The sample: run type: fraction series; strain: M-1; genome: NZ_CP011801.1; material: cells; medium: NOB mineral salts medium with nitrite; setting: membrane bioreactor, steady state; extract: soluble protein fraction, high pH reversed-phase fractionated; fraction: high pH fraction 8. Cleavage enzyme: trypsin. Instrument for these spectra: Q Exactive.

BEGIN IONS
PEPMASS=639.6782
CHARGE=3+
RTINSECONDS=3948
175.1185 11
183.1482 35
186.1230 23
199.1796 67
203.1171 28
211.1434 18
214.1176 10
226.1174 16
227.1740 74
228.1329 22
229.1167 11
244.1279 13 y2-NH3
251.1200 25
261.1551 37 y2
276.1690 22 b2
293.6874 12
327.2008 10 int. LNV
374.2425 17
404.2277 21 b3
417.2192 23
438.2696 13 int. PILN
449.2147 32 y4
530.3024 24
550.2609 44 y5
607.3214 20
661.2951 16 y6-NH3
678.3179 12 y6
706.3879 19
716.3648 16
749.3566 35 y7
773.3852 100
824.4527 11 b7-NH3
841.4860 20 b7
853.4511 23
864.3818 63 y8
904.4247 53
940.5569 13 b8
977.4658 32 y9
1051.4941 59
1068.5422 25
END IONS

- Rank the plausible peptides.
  {"FKQPILNVLDAQTGMNK": "99%"}